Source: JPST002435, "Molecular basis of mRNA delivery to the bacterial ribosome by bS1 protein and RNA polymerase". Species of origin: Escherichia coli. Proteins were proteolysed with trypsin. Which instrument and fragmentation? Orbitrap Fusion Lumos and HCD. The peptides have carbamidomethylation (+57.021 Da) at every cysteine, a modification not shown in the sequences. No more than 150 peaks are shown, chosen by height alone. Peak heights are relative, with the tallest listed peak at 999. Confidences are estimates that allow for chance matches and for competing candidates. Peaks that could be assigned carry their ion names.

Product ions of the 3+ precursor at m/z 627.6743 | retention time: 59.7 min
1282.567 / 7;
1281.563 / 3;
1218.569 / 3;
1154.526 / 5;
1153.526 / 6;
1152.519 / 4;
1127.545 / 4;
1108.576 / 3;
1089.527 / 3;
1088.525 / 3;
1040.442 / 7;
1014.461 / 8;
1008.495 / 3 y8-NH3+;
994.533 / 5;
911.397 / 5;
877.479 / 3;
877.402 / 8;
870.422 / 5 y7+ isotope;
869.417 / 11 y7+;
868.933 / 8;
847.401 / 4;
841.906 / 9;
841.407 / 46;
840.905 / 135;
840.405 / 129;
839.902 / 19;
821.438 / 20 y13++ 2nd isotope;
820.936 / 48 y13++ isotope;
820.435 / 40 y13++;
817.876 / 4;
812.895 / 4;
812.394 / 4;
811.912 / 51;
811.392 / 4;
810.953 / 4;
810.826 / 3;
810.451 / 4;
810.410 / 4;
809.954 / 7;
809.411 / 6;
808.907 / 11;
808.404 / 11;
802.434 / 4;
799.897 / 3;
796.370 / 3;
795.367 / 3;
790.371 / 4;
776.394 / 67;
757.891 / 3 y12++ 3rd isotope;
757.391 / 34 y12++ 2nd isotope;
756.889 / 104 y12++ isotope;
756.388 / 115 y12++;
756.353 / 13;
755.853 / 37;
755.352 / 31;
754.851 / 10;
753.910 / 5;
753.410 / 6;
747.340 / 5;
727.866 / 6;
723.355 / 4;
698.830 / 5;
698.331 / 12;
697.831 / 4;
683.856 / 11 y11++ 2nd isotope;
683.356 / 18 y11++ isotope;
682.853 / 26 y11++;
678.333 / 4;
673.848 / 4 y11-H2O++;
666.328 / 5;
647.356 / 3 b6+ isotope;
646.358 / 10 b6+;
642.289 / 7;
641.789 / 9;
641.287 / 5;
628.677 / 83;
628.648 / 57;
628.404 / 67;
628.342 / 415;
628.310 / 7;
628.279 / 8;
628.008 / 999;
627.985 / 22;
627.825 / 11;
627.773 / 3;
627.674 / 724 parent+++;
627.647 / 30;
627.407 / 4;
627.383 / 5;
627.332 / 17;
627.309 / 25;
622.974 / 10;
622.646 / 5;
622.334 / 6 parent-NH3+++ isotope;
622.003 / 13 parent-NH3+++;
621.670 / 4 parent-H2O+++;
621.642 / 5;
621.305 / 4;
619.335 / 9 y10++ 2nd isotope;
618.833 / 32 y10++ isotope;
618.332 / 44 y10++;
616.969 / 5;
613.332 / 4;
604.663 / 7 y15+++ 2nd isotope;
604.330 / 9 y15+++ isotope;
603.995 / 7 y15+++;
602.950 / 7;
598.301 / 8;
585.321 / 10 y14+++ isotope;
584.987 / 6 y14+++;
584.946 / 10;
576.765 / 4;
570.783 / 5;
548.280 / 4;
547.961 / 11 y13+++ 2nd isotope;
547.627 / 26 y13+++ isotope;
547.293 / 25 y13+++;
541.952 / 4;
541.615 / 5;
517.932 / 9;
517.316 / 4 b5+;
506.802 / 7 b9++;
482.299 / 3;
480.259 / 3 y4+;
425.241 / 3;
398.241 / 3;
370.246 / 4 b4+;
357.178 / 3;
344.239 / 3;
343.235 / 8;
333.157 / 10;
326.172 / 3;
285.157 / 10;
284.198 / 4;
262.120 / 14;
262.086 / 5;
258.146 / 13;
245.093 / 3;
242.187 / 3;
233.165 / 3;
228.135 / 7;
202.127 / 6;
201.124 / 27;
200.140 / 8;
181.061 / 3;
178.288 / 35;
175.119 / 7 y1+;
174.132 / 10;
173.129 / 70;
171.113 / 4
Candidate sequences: {"AGIKFEPIRPYEFTGR": "90%"}
Calculated mass: 1879.9945 Da; Organism: Escherichia coli; Order not fixed by the main ion series: P7-R9, P10-E12, F13-G15